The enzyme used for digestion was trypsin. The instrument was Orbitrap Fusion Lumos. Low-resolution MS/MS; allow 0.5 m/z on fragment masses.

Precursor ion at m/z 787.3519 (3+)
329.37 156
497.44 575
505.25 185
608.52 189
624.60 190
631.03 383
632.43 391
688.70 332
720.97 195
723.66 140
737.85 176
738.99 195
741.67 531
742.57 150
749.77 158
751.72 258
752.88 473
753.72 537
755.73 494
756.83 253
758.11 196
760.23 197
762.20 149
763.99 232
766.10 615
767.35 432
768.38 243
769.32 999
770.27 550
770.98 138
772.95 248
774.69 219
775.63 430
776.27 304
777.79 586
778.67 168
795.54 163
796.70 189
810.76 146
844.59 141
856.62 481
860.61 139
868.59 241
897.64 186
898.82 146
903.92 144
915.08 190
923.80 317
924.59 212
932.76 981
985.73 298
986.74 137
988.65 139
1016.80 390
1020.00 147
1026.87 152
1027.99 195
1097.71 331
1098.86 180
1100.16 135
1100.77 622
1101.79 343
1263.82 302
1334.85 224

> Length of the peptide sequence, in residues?
20 residues.

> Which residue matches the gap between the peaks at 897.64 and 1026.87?
The residue matching the gap of 129.23 is glutamate (E), residue mass 129.04.

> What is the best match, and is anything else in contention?
KQQQQQQEAYDEDDEPAGPR, near certain

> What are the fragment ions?
y3: 329.37
y5: 497.44
y7: 741.67
y8: 856.62
y9: 985.73
y10: 1100.77
y11: 1263.82
y11²⁺: 632.43
y12: 1334.85
y14²⁺: 796.70
y15²⁺: 860.61
y17²⁺: 988.65
b7: 897.64
b8: 1026.87
b9: 1097.71
b10²⁺: 631.03
b11²⁺: 688.70
b12²⁺: 752.88
b13²⁺: 810.76
b15²⁺: 932.76
b17²⁺: 1016.80
y6-H2O: 608.52
b5-NH3: 624.60
b6-H2O: 751.72
b15-H2O²⁺: 923.80
y7-H2O or y13-H2O²⁺: 723.66
y7 13C: 742.57
y9 13C: 986.74
b9 13C: 1098.86
y10 13C: 1101.79